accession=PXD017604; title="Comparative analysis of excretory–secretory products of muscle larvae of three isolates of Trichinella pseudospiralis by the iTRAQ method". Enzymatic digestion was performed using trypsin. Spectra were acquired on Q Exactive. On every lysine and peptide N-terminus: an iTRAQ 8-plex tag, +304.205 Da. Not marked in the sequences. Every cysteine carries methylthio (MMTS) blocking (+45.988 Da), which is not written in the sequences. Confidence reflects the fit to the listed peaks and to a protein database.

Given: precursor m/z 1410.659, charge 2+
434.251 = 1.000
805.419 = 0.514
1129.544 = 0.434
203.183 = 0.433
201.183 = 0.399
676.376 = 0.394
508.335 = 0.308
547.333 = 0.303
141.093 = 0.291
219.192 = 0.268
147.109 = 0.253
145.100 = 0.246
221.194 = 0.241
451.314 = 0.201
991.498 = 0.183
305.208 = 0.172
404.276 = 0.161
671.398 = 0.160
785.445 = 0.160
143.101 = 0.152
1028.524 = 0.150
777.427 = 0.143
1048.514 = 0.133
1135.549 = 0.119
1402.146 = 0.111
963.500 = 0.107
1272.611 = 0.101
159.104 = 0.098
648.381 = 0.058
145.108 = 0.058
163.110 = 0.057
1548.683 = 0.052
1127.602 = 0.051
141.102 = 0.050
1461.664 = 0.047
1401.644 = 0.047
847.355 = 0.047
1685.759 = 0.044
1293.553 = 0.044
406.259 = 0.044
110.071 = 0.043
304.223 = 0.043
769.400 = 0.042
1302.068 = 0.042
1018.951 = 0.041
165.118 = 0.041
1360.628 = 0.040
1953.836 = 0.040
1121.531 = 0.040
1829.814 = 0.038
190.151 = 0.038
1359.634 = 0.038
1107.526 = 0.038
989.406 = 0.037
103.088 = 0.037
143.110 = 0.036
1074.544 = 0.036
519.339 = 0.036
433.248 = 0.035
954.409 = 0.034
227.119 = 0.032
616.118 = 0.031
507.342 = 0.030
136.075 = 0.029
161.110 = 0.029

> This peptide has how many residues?
The peptide has 19 residues.

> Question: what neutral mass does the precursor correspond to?
(m/z − 1.00728) × 2 = 2819.303 Da.

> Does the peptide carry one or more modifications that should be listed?
Modifications to report: none.

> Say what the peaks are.
434.25 b1
805.42 b4
676.38 b3
508.34 y2
547.33 b2
451.31 y1
991.50 b5
305.21 cleaved tag
671.40 y3
785.45 y4
1028.52 y6
777.43 a4
1048.51 b6
1135.55 b7
1402.15 prec-NH3(2+)
963.50 a5
1272.61 b8
648.38 a3
1548.68 y11
1127.60 y7
1461.66 y10
1401.64 prec-H2O(2+)
847.36 b12(2+)
1685.76 y12
406.26 a1
110.07 imm. H
1360.63 b9 M+1
1829.81 y14
1359.63 b9
519.34 a2
136.08 imm. Y

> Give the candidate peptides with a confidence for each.
EIEEWGSHSGCQVNENYGK (0.99)

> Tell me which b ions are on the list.
b1, b2, b3, b4, b5, b6, b7, b8, b9 and b12.

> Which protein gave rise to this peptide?
ADP-ribose pyrophosphatase, mitochondrial (NUDT9, A0A0V1ID06), residues 138 to 156 (shared; other genes: 1).

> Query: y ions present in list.
y1, y2, y3, y4, y6, y7, y10, y11, y12 and y14.

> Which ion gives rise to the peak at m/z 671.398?
m/z 671.398: y3, the last 3 residues (YGK), charge 1+.